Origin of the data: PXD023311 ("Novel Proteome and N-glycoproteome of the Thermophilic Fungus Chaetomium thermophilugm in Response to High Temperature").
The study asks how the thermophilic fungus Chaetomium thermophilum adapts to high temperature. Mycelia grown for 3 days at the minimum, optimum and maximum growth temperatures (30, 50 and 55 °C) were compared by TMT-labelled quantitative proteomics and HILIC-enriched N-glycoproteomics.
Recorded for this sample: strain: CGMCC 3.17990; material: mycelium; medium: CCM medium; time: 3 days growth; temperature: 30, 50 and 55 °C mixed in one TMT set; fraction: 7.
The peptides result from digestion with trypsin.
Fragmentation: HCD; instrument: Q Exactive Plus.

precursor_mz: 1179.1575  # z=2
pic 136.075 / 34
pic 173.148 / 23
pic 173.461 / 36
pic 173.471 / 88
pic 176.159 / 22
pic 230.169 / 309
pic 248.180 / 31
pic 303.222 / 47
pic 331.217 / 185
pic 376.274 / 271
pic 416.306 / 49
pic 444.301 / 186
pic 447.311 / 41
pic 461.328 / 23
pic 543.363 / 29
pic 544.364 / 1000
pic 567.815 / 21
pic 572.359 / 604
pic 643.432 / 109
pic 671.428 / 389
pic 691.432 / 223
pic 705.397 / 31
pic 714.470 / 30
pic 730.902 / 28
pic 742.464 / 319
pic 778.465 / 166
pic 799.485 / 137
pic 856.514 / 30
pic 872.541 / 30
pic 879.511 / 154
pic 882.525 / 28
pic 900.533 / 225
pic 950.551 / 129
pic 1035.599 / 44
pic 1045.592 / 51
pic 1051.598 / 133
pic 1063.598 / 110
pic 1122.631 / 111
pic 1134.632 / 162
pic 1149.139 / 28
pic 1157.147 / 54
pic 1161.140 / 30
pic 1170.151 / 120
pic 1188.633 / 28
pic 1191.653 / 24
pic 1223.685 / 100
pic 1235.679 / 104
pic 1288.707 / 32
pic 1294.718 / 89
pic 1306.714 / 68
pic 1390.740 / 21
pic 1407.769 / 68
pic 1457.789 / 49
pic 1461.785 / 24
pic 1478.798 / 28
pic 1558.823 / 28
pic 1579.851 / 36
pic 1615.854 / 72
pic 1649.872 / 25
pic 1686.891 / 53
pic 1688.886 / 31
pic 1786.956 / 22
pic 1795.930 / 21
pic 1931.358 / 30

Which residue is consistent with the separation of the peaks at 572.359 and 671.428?
Spacing 99.069 -> valine (V), residue mass 99.068.

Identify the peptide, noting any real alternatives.
(+229.16)-TLQVAGTYATATATSFPAK(+229.16) 99%

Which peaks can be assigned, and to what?
544.364	y3
572.359	b3
671.428	b4
742.464	b5
230.169	tag ion
376.274	y1
900.533	b7
691.432	y4
444.301	b2
331.217	b1
778.465	y5
1134.632	b9
879.511	y6
799.485	b6
1051.598	y8
950.551	y7
1170.151	p-H2O++
1122.631	y9
1063.598	b8
643.432	a4
1235.679	b10
1223.685	y10
1294.718	y11
1615.854	y14
1306.714	b11
1407.769	b12
1686.891	y15
1045.592	b8-H2O
416.306	a2
1457.789	y12
303.222	a1
1035.599	a8
447.311	y2
1579.851	b14
136.075	immonium Y
1288.707	b11-H2O
714.470	a5
872.541	a7
882.525	b7-H2O
1558.823	y13
1478.798	b13
1461.785	b13-NH3
1795.930	b16-H2O
1390.740	b12-NH3

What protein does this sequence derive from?
Glucoamylase (CTHT_0002240, G0RZA2, Chaetomium thermophilum), residues 523 to 541.